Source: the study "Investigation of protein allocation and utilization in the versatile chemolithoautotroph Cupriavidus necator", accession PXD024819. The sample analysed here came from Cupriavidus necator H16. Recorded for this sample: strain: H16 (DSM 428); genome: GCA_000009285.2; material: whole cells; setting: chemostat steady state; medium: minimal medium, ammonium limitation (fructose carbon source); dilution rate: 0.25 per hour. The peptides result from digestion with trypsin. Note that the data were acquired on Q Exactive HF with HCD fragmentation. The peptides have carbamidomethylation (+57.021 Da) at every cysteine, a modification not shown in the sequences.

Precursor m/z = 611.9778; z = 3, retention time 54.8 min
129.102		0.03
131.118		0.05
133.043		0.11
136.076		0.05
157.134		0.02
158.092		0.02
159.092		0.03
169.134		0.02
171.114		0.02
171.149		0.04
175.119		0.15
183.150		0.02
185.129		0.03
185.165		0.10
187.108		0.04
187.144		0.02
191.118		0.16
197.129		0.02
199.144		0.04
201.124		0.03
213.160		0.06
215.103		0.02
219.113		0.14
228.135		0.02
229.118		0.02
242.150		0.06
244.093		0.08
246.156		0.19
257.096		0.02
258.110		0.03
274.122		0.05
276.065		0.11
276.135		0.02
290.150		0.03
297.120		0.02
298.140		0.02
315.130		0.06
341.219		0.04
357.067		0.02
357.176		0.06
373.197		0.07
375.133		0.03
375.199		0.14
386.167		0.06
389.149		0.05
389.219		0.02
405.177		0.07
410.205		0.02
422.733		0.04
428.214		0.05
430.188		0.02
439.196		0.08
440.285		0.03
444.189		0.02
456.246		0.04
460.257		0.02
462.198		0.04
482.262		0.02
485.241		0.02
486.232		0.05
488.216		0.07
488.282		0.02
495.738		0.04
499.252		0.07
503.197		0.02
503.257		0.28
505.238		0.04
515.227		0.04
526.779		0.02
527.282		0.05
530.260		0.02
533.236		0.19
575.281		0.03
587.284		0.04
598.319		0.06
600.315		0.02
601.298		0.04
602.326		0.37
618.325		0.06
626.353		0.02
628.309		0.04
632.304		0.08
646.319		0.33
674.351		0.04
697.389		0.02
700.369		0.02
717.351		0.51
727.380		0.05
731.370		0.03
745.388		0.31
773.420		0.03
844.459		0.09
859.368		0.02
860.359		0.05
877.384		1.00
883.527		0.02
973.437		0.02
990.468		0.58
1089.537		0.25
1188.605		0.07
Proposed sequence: FAADGAIVVLCDVQEAR
Confidence: confident
PTMs: only the fixed ones; Calculated monoisotopic mass: 1832.9091 Da; Error: +1.4 ppm; Intensity explained: 83%; Bond coverage: 15 of 16; Protein match: Glucose 1-dehydrogenase (H16_A3164, Q0K6Y2); Residues: 25-41; Stretches of unproven order: F1-A2
Identified fragments:
- y1, 175.12
- y2, 246.16
- y3, 375.20
- y4, 503.26
- y5, 602.33
- y6, 717.35
- y7, 877.38
- y7(2+), 439.20
- y8, 990.47
- y8(2+), 495.74
- y9, 1089.54
- y10, 1188.61
- b2, 219.11
- b3, 290.15
- b4, 405.18
- b5, 462.20
- b6, 533.24
- b7, 646.32
- b8, 745.39
- b9, 844.46
- y1-NH3, 158.09
- y4-NH3, 486.23
- y7-H2O, 859.37
- y7-NH3, 860.36
- y7-H2O(2+), 430.19
- y8-NH3, 973.44
- b5-H2O, 444.19
- b6-H2O, 515.23
- b7-H2O, 628.31
- b8-H2O, 727.38
- a2, 191.12
- a6, 505.24
- a7, 618.33
- int. AI-CO, 157.13
- int. VV-CO, 171.15
- int. AI, 185.13
- int. IV-CO, 185.17
- int. DV-CO, 187.11
- int. VV, 199.14
- int. IV, 213.16
- int. DV, 215.10
- int. VQ, 228.14
- int. GAI, 242.15
- int. ADG, 244.09
- int. QE, 258.11
- int. LC, 274.12
- int. CD, 276.07
- int. AADG, 315.13
- int. GAIV, 341.22
- int. VQE, 357.18
- int. CDV, 375.13
- int. LCD, 389.15
- int. VQEA, 428.21
- int. VLCD, 488.22
- imm. C(cam), 133.04